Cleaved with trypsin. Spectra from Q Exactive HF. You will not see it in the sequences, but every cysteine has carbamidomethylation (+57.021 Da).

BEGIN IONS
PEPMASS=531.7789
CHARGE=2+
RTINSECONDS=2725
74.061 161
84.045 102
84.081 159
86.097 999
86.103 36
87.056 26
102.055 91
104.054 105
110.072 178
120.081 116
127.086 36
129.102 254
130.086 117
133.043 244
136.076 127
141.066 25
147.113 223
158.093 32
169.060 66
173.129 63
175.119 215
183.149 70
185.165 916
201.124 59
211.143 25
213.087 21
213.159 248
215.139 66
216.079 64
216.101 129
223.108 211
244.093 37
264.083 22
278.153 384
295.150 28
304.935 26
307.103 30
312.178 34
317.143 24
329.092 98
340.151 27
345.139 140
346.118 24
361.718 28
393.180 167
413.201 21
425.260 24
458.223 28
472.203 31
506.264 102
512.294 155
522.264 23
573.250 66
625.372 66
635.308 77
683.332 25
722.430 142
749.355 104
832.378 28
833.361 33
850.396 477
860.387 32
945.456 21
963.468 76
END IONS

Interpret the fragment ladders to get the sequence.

Precursor m/z = 531.7789, charge = 2+, neutral mass = 1061.543 Da.

y ions read from the C-terminal end; the starting point is water plus a proton (19.018):
y1 147.113: +128.095 = K
y2 278.153: +131.040 = M
y3 393.180: +115.027 = D
y4 506.264: +113.084 = L/I
y5 635.308: +129.044 = E
y6 749.355: +114.047 = N
y7 850.396: +101.041 = T
Subtract the last y ion from the whole peptide (MH+): 212.15 = maybe L/I + V; order not shown

What the steps support is [212.15]TNELDMK; they leave the rest open. Read L as L or I.

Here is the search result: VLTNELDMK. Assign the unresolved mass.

The gap of 212.15 is VL, calculated 212.152.
The whole peptide comes to 1061.543 Da, against 1061.543 measured.

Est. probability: 99%
Peak identities: 147.113 is y1 | 278.153 is y2 | 393.180 is y3 | 506.264 is y4 | 635.308 is y5 | 749.355 is y6 | 850.396 is y7 | 213.159 is b2 | 129.102 is y1-H2O | 130.086 is y1-NH3 | 832.378 is y7-H2O | 833.361 is y7-NH3 | 185.165 is a2 | 215.139 is internal-LT | 244.093 is internal-NE | 345.139 is internal-TNE | 458.223 is internal-LTNE | 472.203 is internal-NELD | 74.061 is imm(T) | 84.045 is imm(E-H2O) | 84.081 is imm(K-NH3) | 86.097 is imm(L/I) | 87.056 is imm(N) | 102.055 is imm(E) | 104.054 is imm(M)